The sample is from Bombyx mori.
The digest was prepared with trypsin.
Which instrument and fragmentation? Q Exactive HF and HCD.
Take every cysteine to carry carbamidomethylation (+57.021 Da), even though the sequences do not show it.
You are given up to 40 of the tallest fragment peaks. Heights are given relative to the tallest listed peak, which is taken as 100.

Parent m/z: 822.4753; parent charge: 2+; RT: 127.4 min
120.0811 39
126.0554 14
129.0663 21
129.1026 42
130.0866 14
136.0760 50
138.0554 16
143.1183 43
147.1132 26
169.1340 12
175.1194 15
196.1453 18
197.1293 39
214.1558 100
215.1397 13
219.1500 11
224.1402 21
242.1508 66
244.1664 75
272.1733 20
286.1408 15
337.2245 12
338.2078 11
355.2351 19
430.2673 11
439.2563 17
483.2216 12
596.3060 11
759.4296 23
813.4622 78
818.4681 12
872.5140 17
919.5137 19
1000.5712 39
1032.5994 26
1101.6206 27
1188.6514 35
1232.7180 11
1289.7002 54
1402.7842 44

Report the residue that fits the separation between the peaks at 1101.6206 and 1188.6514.
The gap amounts to 87.0308; the matching residue is serine (S) at residue mass 87.0320.

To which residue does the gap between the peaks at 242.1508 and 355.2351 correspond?
Measured gap 113.0843 versus residue mass 113.0841: a match to leucine or isoleucine (L/I).

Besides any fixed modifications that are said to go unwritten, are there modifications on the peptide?
Negative.

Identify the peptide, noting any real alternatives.
QIITSTGALSLESVPK, firm, 99%

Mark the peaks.
147.1132 [y1], 244.1664 [y2], 430.2673 [y4], 759.4296 [y7], 872.5140 [y8], 1000.5712 [y10], 1101.6206 [y11], 1188.6514 [y12], 1289.7002 [y13], 1402.7842 [y14], 242.1508 [b2], 355.2351 [b3], 129.1026 [y1-H2O], 130.0866 [y1-NH3], 224.1402 [b2-H2O], 337.2245 [b3-H2O], 338.2078 [b3-NH3], 439.2563 [b4-NH3], 214.1558 [a2], 813.4622 [prec-H2O++], 129.0663 [internal GA], 169.1340 [internal VP-CO], 197.1293 [internal VP], 215.1397 [internal IT]

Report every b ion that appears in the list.
b2 and b3.

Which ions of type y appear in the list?
y1, y2, y4, y7, y8, y10, y11, y12, y13 and y14.

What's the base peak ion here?
The annotation at m/z 214.1558 is a2, which stands for the first 2 residues (QI), charge 1+, minus CO.

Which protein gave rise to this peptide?
Dihydrolipoyl dehydrogenase (692608, Q8MUB0), residues 187 to 202.